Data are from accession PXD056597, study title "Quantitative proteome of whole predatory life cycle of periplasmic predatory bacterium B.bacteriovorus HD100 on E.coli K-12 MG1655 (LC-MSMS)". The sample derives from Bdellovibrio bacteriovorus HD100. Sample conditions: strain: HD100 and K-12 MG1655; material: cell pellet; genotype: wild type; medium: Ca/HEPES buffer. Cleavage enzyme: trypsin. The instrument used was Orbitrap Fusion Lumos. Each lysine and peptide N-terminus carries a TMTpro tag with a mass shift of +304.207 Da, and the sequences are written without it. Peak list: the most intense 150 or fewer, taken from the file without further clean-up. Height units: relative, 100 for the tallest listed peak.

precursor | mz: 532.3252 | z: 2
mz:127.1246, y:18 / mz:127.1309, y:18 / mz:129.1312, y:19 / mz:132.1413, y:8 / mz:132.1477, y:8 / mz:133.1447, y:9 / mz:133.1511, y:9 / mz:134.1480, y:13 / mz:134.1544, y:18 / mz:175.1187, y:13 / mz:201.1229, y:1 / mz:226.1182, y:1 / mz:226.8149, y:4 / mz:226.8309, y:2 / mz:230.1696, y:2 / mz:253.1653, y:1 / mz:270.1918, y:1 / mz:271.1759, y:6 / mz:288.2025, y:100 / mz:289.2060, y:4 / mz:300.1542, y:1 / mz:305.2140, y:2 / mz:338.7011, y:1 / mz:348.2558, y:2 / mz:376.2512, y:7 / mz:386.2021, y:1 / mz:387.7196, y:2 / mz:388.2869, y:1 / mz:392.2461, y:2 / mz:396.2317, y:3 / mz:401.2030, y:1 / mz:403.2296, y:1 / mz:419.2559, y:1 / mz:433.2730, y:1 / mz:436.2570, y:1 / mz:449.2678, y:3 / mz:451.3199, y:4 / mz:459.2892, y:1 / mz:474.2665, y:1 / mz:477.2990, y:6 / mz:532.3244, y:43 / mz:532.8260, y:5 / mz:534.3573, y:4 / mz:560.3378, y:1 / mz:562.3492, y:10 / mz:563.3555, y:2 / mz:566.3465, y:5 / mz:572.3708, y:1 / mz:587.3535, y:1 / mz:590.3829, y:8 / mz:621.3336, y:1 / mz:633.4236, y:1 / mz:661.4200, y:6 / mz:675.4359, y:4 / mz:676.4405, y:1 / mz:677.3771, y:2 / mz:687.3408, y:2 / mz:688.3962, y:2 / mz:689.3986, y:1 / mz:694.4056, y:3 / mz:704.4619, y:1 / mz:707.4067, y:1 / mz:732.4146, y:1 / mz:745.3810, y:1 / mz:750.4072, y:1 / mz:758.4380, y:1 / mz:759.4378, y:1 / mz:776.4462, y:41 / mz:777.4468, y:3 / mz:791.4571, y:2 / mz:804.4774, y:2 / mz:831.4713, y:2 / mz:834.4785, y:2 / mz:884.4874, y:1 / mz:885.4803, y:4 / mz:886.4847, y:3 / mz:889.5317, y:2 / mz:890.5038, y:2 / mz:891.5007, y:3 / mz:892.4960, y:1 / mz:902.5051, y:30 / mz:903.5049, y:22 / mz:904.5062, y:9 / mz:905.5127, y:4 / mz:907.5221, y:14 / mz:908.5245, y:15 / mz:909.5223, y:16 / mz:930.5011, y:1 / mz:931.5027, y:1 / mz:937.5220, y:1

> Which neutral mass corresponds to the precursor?
Neutral mass: 1062.636 Da; formula: (m/z − 1.00728) × 2.

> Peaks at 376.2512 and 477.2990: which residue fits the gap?
Difference 101.0478, in line with threonine (T) (residue mass 101.0477).

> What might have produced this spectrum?
ATLADLR
Certainty: near certain, 98%

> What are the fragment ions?
175.12 y1
288.20 y2
403.23 y3
474.27 y4
587.35 y5
688.40 y6
376.25 b1
477.30 b2
590.38 b3
661.42 b4
776.45 b5
889.53 b6
270.19 y2-H2O
271.18 y2-NH3
386.20 y3-NH3
459.29 b2-H2O
572.37 b3-H2O
758.44 b5-H2O
348.26 a1
633.42 a4
532.32 precursor^2+
300.15 int(LAD)
401.20 int(TLAD)
305.21 cleaved tag
127.12 reporter ion
127.13 reporter ion
129.13 reporter ion
132.14 reporter ion
132.15 reporter ion
133.14 reporter ion
133.15 reporter ion
134.15 reporter ion
134.15 reporter ion
289.21 y2 13C
532.83 precursor^2+ 13C
689.40 y6 13C
777.45 b5 13C
Apparently also in the isolation window: SGLIEPQDK [z=3] - b2 449.27, y1 451.32, b3 562.35, y2 566.35, b4 675.44, y3 694.41, y4 791.46, b5 804.48